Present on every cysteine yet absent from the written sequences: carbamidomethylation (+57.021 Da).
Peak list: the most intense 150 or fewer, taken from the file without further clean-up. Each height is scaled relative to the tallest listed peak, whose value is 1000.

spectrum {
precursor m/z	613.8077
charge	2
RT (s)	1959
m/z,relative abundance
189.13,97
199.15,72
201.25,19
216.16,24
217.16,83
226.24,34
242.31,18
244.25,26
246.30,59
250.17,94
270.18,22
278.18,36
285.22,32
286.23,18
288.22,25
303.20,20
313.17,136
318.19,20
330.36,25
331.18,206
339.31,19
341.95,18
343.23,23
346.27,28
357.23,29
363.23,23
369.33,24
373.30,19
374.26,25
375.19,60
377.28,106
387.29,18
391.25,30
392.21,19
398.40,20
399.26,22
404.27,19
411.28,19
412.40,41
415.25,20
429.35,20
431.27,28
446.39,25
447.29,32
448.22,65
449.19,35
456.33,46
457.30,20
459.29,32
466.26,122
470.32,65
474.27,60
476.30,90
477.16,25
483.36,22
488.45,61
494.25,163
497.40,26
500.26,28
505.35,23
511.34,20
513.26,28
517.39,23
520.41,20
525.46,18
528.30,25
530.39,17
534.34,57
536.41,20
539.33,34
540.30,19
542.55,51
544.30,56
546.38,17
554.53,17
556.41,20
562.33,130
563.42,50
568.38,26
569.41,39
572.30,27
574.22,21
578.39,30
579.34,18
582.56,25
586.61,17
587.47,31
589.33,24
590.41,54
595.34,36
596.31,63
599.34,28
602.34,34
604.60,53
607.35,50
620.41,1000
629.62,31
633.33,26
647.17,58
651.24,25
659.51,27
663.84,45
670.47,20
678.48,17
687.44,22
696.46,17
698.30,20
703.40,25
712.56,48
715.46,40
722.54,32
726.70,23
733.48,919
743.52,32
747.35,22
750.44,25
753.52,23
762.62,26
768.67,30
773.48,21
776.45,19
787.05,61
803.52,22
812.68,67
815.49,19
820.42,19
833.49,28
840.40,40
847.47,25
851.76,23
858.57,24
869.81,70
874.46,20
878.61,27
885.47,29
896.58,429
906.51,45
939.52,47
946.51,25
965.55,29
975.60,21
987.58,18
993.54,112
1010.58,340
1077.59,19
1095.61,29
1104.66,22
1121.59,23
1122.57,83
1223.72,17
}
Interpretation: DTNYLGSVMVK [99%]
PTMs: none
Elemental formula: C53H87N13O18S
Precursor mass error: -0.3 ppm
Bonds covered: 7 of 10
Neutral mass: 1225.601 Da
Residues the ladder does not order: D1-T2, G6-S7, V10-K11
Ion assignments:
y2+	246.30
y3+	377.28
y4+	476.30
y6+	620.41
y7+	733.48
y8+	896.58
y9+	1010.58
b2+	217.16
b3+	331.18
b4+	494.25
b5+	607.35
y4-NH3+	459.29
y6-H2O+	602.34
y7-H2O+	715.46
y9-NH3+	993.54
b2-H2O+	199.15
b3-H2O+	313.17
b5-H2O+	589.33
b8-NH3+	833.49
a2+	189.13
a3+	303.20
a4+	466.26

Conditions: Recorded for this sample: run type: fraction series; organism: Candidatus Nanohaloarchaeum antarcticus with Halorubrum lacusprofundi (enrichment co-culture); material: cells (whole cell protein extract); extract: SDS-PAGE gel slice, in-gel trypsin digest; fraction: gel slice 95-175 kDa. Digestion was done with trypsin. Run on Orbitrap Fusion Lumos. Expect fragment mass errors of up to 0.5 m/z.